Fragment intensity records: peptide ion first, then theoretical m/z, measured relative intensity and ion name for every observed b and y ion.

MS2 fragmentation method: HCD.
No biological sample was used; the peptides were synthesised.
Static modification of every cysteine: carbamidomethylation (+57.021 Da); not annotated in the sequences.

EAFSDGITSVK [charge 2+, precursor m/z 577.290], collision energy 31
147.113 26 = y1; 201.087 31 = b2; 246.181 6 = y2; 333.213 18 = y3; 348.155 3 = b3; 434.261 33 = y4;
477.251 7 = y9++; 547.345 5 = y5; 604.366 52 = y6; 719.393 56 = y7; 806.425 100 = y8; 953.494 44 = y9;
1024.531 4 = y10

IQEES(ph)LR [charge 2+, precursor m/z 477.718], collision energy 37
175.119 100 = y1; 242.150 37 = b2; 288.203 75 = y2; 371.193 3 = b3; 455.201 10 = y3; 584.244 2 = y4;
713.287 5 = y5

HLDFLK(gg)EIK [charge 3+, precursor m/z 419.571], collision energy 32
147.113 47 = y1; 251.150 49 = b2; 260.197 41 = y2; 366.177 61 = b3; 389.239 21 = y3; 513.246 100 = b4;
626.330 35 = b5; 631.377 50 = y4; 744.461 5 = y5; 997.510 3 = b7

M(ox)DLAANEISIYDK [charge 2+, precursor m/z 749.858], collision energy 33
147.113 11 = y1; 262.140 24 = y2; 263.070 97 = b2; 376.154 100 = b3; 425.203 46 = y3; 447.191 15 = b4;
518.228 4 = b5; 538.287 17 = y4; 625.319 42 = y5; 632.271 1 = b6; 738.403 17 = y6; 761.313 4 = b7;
867.446 10 = y7; 981.489 23 = y8; 1052.526 37 = y9; 1123.563 40 = y10; 1236.647 9 = y11; 1351.674 3 = y12